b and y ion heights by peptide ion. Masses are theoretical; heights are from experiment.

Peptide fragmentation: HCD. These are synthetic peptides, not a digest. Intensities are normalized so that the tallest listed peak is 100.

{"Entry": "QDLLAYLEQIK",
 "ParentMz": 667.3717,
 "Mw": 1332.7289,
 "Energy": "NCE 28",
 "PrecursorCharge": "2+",
 "x": [147.113, 244.093, 260.197, 357.177, 388.255, 470.261, 517.298, 541.298, 630.382, 793.445, 864.483, 977.567, 1090.651, 1205.678],
 "ab": [10, 30, 5, 43, 6, 11, 15, 3, 23, 57, 100, 40, 16, 7],
 "assignment": ["y1", "b2", "y2", "b3", "y3", "b4", "y4", "b5", "y5", "y6", "y7", "y8", "y9", "y10"]}

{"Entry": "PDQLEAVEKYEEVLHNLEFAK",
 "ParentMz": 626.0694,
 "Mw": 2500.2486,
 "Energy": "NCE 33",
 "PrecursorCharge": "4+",
 "x": [147.113, 213.087, 218.150, 341.146, 365.218, 429.727, 454.230, 494.261, 535.803, 540.619, 583.272, 594.297, 600.325, 607.345, 616.656, 632.311, 640.335, 654.309, 664.846, 683.349, 713.020, 716.336, 721.044, 721.388, 746.378, 753.378, 763.730, 802.073, 810.425, 858.447, 874.946, 882.420, 924.481, 959.999, 971.531, 1024.520, 1069.026],
 "ab": [55, 44, 16, 59, 28, 52, 19, 23, 13, 13, 40, 11, 11, 22, 12, 28, 19, 65, 18, 13, 14, 20, 21, 100, 74, 22, 19, 42, 35, 49, 24, 14, 19, 19, 18, 27, 19],
 "assignment": ["y1", "b2", "y2", "b3", "y3", "y7++", "b4", "y4", "y9++", "y13+++", "b5", "b15+++", "y10++", "y5", "y15+++", "b16+++", "y16+++", "b6", "y11++", "y17+++", "b18+++", "b12++", "y18+++", "y6", "y12++", "b7", "y19+++", "y20+++", "y13++", "y7", "y14++", "b8", "y15++", "y16++", "y8", "y17++", "b18++"]}

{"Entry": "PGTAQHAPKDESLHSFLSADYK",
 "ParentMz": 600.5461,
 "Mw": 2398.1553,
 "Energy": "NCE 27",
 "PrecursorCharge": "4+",
 "x": [147.113, 155.081, 296.646, 310.176, 332.164, 455.225, 490.576, 519.587, 534.261, 568.609, 579.621, 583.272, 592.284, 606.304, 635.315, 658.994, 663.321, 666.831, 691.673, 696.356, 697.336, 715.352, 735.360, 749.034, 760.374, 768.041, 778.876, 843.425, 868.928, 930.457, 1045.500],
 "ab": [16, 7, 28, 69, 17, 6, 25, 24, 19, 8, 12, 9, 13, 9, 11, 16, 31, 20, 20, 14, 100, 9, 8, 13, 8, 54, 13, 19, 37, 32, 8],
 "assignment": ["y1", "b2", "b6++", "y2", "b7++", "b5", "b14+++", "b15+++", "y9++", "b16+++", "y15+++", "y5", "b6", "b17+++", "b18+++", "b19+++", "b7", "b13++", "y18+++", "y6", "b20+++", "y19+++", "b14++", "y20+++", "b8", "y21+++", "b15++", "y7", "y15++", "y8", "b20++"]}

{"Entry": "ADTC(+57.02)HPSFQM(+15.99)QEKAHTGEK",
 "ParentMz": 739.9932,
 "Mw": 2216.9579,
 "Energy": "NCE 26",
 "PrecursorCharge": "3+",
 "x": [147.113, 434.225, 522.714, 585.209, 642.321, 725.343, 770.416, 817.386, 885.915, 892.878, 965.930, 1027.517, 1036.433, 1174.552],
 "ab": [5, 12, 7, 22, 6, 10, 7, 100, 20, 6, 5, 6, 10, 7],
 "assignment": ["y1", "y4", "b9++", "b5", "y6", "y12++", "y7", "y14++", "y15++", "b15++", "y16++", "y9", "b18++", "y10"]}

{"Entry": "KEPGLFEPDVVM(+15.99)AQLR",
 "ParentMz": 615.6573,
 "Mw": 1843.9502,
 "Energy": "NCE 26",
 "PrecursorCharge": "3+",
 "x": [175.119, 258.145, 288.203, 317.671, 336.689, 367.205, 401.211, 412.219, 416.262, 416.739, 449.737, 487.299, 522.779, 525.303, 556.785, 587.300, 606.319, 634.334, 672.372, 679.837, 715.355, 733.403, 794.414, 801.414, 832.471, 947.498, 1013.494, 1044.551, 1112.562, 1173.593, 1211.631],
 "ab": [7, 7, 8, 10, 1, 28, 6, 1, 11, 5, 1, 44, 100, 24, 14, 3, 6, 94, 24, 7, 2, 61, 11, 57, 15, 11, 37, 31, 34, 1, 6],
 "assignment": ["y1", "b2", "y2", "y5++", "b6++", "y6++", "b7++", "b4", "y3", "y7++", "b8++", "y4", "y9++", "b5", "b10++", "y10++", "b11++", "y5", "b6", "b12++", "b13++", "y6", "y14++", "b7", "y7", "y8", "b9", "y9", "b10", "y10", "b11"]}